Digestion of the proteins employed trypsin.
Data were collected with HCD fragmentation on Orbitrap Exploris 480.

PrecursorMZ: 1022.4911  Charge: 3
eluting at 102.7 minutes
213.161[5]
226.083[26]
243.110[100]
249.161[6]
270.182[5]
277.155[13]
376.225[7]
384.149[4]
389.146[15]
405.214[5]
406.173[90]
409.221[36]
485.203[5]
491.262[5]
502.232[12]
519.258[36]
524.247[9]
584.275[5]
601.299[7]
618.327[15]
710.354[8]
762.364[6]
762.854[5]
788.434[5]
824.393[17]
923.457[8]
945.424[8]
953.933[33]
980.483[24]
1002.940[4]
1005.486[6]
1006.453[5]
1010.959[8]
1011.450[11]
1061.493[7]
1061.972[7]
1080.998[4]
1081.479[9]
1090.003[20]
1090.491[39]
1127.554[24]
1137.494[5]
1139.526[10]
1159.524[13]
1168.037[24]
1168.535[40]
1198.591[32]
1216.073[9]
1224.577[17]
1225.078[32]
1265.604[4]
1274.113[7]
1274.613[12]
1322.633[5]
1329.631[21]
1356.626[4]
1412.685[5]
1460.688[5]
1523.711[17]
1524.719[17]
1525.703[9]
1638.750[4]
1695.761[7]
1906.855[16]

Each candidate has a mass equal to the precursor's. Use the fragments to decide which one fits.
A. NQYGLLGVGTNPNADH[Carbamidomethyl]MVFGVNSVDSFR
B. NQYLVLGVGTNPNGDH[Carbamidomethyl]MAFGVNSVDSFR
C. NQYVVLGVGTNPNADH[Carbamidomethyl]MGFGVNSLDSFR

It is B, NQYLVLGVGTNPNGDH[Carbamidomethyl]MAFGVNSVDSFR. Matched b and y ion counts: 9 for A, 25 for B and 9 for C.

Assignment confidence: 90%
Explained peaks:
- 213.161: internal-LV
- 226.083: b2-NH3
- 243.110: b2
- 249.161: internal-YL-CO
- 270.182: internal-VLG
- 277.155: internal-YL
- 376.225: internal-YLV
- 389.146: b3-NH3
- 405.214: internal-QYL
- 406.173: b3
- 409.221: y3
- 491.262: a4
- 502.232: b4-NH3
- 519.258: b4
- 524.247: y4
- 601.299: b5-NH3
- 618.327: b5
- 710.354: y6
- 762.364: y13(2+)
- 788.434: b7
- 824.393: y7
- 923.457: y8
- 945.424: y17-NH3(2+)
- 953.933: y17(2+)
- 980.483: y9
- 1010.959: y18(2+)
- 1081.479: y20-NH3(2+)
- 1127.554: y10
- 1139.526: y21(2+)
- 1159.524: y22-NH3(2+)
- 1168.037: y22(2+)
- 1168.535: y22(2+) isotope
- 1198.591: y11
- 1216.073: y23-NH3(2+)
- 1224.577: y23(2+)
- 1225.078: y23(2+) isotope
- 1265.604: y24-NH3(2+)
- 1274.113: y24(2+)
- 1274.613: y24(2+) isotope
- 1329.631: y12
- 1523.711: y13
- 1524.719: y13 isotope
- 1638.750: y14
- 1695.761: y15
- 1906.855: y17